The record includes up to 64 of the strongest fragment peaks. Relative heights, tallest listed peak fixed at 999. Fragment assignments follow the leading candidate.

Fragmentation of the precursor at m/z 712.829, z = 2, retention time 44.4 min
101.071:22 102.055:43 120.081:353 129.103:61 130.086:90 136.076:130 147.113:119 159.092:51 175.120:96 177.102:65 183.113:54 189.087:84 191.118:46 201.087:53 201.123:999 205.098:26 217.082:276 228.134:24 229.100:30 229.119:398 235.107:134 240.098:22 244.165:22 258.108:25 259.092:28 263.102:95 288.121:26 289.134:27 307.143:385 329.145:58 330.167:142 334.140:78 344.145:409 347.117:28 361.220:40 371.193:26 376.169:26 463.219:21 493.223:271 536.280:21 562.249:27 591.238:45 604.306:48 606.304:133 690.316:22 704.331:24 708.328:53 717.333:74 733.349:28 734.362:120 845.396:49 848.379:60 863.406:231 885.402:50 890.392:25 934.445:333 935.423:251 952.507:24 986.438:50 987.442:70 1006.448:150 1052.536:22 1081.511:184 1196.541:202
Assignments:
101.07 → imm Q
102.06 → imm E
120.08 → imm F
129.10 → y1-H2O
130.09 → y1-NH3
147.11 → y1
159.09 → imm W
201.09 → AE internal
201.12 → a2
229.12 → b2
235.11 → DF-CO internal
240.10 → EQ-H2O internal
258.11 → EQ internal
263.10 → DF internal
289.13 → y2-H2O
307.14 → y2
329.15 → AEQ internal
334.14 → DFA internal
344.15 → b3
347.12 → WC(cam) internal
371.19 → EQL internal
493.22 → y3
562.25 → b5
606.30 → y4
717.33 → y5-NH3
734.36 → y5
845.40 → y6-H2O
863.41 → y6
934.45 → y7
1081.51 → y8
1196.54 → y9
Plausible peptides: {"DLDFAEQLWC(cam)K": "99%"}
PTMs: carbamidomethylation on C10
Explained intensity: 71%
Bond coverage: 9 of 10
Order taken from the database: D1-L2

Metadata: The material is from Homo sapiens. The method of fragmentation was HCD.